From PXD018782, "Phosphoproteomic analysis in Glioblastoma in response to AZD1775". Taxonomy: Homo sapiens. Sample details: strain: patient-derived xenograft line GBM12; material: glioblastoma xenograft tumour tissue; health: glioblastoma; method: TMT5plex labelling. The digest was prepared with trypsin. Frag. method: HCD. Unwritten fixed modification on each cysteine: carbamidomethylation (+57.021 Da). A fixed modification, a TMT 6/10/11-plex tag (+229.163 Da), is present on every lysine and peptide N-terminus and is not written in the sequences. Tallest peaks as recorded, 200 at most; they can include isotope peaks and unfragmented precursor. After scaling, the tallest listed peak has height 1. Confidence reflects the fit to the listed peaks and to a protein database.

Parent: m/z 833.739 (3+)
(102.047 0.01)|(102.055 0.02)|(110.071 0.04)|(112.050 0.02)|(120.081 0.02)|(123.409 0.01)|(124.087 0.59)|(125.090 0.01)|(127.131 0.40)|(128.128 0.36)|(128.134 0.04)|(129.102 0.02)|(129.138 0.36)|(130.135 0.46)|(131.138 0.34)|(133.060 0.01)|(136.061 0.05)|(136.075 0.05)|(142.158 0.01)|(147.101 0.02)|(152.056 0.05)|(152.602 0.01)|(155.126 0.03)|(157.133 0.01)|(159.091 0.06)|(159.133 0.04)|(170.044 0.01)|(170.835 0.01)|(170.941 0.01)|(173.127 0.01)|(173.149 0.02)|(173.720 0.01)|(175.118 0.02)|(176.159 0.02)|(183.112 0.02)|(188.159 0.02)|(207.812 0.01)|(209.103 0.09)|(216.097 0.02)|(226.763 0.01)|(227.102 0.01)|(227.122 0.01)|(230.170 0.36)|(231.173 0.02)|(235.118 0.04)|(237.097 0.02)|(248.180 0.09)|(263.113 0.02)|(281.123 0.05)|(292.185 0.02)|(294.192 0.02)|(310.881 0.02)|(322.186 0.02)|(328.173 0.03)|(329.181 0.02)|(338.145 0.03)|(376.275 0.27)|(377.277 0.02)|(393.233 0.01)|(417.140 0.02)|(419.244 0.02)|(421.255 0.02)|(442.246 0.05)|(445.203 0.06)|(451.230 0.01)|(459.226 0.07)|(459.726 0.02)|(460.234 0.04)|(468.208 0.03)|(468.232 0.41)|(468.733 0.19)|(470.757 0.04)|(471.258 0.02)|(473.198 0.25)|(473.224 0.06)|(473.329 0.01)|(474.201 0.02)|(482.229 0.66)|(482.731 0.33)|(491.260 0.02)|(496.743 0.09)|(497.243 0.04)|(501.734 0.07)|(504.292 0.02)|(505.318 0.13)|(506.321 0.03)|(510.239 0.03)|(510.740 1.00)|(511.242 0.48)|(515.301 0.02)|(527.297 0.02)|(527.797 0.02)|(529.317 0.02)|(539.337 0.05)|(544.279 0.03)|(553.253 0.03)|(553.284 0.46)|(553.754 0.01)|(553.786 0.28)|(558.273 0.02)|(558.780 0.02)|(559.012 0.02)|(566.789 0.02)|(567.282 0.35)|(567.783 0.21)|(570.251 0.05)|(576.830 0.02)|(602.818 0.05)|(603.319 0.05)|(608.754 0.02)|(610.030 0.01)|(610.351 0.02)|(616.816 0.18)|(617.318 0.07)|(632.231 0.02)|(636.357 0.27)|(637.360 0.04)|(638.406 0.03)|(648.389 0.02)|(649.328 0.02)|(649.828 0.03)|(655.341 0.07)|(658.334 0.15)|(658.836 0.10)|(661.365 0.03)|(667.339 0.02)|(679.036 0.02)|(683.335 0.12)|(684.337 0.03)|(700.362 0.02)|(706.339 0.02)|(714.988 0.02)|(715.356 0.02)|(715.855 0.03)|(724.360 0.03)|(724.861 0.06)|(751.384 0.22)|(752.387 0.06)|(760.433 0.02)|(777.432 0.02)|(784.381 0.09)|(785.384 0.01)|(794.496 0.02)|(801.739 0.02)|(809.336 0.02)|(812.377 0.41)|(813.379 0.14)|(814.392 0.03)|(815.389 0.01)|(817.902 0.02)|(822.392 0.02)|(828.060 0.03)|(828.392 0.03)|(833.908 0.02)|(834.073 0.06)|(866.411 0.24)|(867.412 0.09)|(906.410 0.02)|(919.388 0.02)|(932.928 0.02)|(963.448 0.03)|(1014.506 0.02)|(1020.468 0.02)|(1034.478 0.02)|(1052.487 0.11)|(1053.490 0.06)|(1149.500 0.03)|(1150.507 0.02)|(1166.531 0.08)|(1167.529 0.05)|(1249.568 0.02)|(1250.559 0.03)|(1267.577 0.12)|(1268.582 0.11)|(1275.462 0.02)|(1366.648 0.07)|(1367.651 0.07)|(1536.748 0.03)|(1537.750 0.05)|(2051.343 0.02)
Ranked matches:
  Y(+79.97)PIEHGIITNWDDMEK, confident
Modifications: phosphorylation on Y1
Monoisotopic mass: 2498.1959 Da
Observed mass: 2498.195 Da
Order not shown by the fragments: H5-I8
Peak assignments: immonium E (102.055); immonium H (110.071); tag reporter (127.131); tag reporter (128.128); tag reporter (128.134); tag reporter (129.138); tag reporter (130.135); tag reporter (131.138); immonium Y (136.075); immonium W (159.091); cleaved tag (230.170); cleaved tag M+1 (231.173); internal-ITN (329.181); y1 (376.275); y1 M+1 (377.277); internal-WDD (417.140); internal-HGII (421.255); a1 (445.203); b1 (473.198); b1 M+1 (474.201); y2 (505.318); y2 M+1 (506.321); b2 (570.251); b8^2 (616.816); b8^2 M+1 (617.318); y3 (636.357); y3 M+1 (637.360); a3 (655.341); b9-H2O^2 (658.334); b9-H2O^2 M+1 (658.836); b9^2 (667.339); b3 (683.335); b3 M+1 (684.337); b10-H2O^2 (715.356); b10-NH3^2 (715.855); b10^2 (724.360); y4 (751.384); y4 M+1 (752.387); a4 (784.381); a4 M+1 (785.384); b4 (812.377); b4 M+1 (813.379); precursor-NH3^3 (828.060); precursor-NH3^3 M+1 (828.392); y5 (866.411); y5 M+1 (867.412); y6-H2O (1034.478); y6 (1052.487); y6 M+1 (1053.490); y7-NH3 (1149.500); y7-NH3 M+1 (1150.507); y7 (1166.531); y7 M+1 (1167.529); y8-H2O (1249.568); y8-NH3 (1250.559); y8 (1267.577); y8 M+1 (1268.582)